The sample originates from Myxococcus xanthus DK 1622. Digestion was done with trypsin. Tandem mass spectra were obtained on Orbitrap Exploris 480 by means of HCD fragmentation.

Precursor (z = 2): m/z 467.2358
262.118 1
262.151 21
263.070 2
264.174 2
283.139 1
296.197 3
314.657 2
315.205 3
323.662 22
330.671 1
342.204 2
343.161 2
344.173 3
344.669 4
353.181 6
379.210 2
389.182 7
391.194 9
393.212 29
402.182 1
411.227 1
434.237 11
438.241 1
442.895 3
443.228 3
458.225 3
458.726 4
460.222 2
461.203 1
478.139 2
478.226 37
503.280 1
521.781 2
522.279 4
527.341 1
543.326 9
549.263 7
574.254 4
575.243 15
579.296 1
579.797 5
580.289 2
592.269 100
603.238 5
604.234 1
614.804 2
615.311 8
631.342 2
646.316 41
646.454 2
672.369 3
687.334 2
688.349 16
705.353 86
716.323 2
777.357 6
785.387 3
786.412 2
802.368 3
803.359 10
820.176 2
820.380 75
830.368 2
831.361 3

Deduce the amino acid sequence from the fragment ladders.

With a charge of 2+, the precursor at m/z 467.2358 amounts to 932.457 Da as a neutral molecule.

Here is the y series, read from the C-terminus and starting from water plus a proton (19.018):
y2 262.151: +243.133 = a gap (could be D + K, or R + S, in either order)
y3 391.194: +129.043 = E
y4 478.226: +87.032 = S
y5 592.269: +114.043 = N
y6 705.353: +113.084 = L/I
y7 820.380: +115.027 = D
The gap from the last y ion to the whole peptide (MH+) is 113.08, which corresponds to L/I

What the steps support is LDLNSE[243.133 Da]; they leave the rest open. Any L could be I.

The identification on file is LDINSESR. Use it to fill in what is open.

The gap of 243.133 is SR, calculated 243.133.
Peptide mass: 932.456 Da (calculated).

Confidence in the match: 0.99
What each peak is:
262.151: y(2) +SR
391.194: y(3) +E
478.226: y(4) +S
592.269: y(5) +N
705.353: y(6) +I
353.181: y(6)^2
820.380: y(7) +D
342.204: b(3) +LDI
461.203: y(4)-NH3
574.254: y(5)-H2O
575.243: y(5)-NH3
344.173: y(6)-H2O^2
344.669: y(6)-NH3^2
802.368: y(7)-H2O
803.359: y(7)-NH3
402.182: y(7)-NH3^2
458.726: precursor-NH3^2
343.161: int DIN